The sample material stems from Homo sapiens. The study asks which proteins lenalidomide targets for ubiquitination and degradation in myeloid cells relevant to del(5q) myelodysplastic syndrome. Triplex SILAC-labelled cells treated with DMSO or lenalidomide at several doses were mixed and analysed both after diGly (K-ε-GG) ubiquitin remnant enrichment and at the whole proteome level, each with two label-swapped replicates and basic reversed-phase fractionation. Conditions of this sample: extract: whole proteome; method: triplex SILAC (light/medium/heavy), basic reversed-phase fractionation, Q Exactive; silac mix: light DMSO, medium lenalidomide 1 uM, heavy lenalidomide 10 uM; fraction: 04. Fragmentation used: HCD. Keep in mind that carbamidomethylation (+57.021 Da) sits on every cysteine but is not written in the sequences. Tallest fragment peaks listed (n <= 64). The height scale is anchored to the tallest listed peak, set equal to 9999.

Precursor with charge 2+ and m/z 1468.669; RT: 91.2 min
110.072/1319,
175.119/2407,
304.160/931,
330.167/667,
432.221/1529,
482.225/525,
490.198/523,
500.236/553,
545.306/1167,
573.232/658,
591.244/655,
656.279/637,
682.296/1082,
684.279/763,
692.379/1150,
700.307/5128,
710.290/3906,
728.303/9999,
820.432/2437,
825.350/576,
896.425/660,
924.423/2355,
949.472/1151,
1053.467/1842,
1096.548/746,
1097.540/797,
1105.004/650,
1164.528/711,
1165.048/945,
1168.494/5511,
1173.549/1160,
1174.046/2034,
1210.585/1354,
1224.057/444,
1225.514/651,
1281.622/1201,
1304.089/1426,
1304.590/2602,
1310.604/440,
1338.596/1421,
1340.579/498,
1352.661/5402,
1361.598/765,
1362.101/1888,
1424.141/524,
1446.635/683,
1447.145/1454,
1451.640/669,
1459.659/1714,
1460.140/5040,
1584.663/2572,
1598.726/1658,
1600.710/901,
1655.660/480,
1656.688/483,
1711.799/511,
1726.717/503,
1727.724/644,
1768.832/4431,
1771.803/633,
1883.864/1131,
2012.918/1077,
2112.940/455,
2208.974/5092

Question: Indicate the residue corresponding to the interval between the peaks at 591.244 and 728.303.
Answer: For a gap of 137.059, the match is histidine (H), with residue mass 137.059.

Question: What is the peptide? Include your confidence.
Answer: TLDCTHPVEDGIMDAANFEQFLQER (confident)

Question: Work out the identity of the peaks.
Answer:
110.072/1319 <immonium H>,
175.119/2407 <y1>,
304.160/931 <y2>,
330.167/667 <b3>,
432.221/1529 <y3>,
482.225/525 <?>,
490.198/523 <b4>,
500.236/553 <?>,
545.306/1167 <y4>,
573.232/658 <b5-18>,
591.244/655 <b5>,
656.279/637 <?>,
682.296/1082 <?>,
684.279/763 <?>,
692.379/1150 <y5>,
700.307/5128 <a6>,
710.290/3906 <b6-18>,
728.303/9999 <b6>,
820.432/2437 <y6>,
825.350/576 <b7>,
896.425/660 <a8>,
924.423/2355 <b8>,
949.472/1151 <y7>,
1053.467/1842 <b9>,
1096.548/746 <y8>,
1097.540/797 <?>,
1105.004/650 <y19^2>,
1164.528/711 <y20-18^2>,
1165.048/945 <?>,
1168.494/5511 <b10>,
1173.549/1160 <y20^2>,
1174.046/2034 <y20^2 iso1>,
1210.585/1354 <y9>,
1224.057/444 <y21^2>,
1225.514/651 <b11>,
1281.622/1201 <y10>,
1304.089/1426 <y22^2>,
1304.590/2602 <y22^2 iso1>,
1310.604/440 <a12>,
1338.596/1421 <b12>,
1340.579/498 <?>,
1352.661/5402 <y11>,
1361.598/765 <y23^2>,
1362.101/1888 <y23^2 iso1>,
1424.141/524 <?>,
1446.635/683 <?>,
1447.145/1454 <?>,
1451.640/669 <b13-18>,
1459.659/1714 <precursor-18^2>,
1460.140/5040 <precursor-17^2>,
1584.663/2572 <b14>,
1598.726/1658 <y13>,
1600.710/901 <?>,
1655.660/480 <?>,
1656.688/483 <?>,
1711.799/511 <y14>,
1726.717/503 <?>,
1727.724/644 <?>,
1768.832/4431 <y15>,
1771.803/633 <?>,
1883.864/1131 <y16>,
2012.918/1077 <y17>,
2112.940/455 <?>,
2208.974/5092 <?>

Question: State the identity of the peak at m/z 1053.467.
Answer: That peak, m/z 1053.467, is b9: the first 9 residues (TLDCTHPVE), charge 1+.

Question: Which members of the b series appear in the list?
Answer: b3, b4, b5, b6, b7, b8, b9, b10, b11, b12 and b14.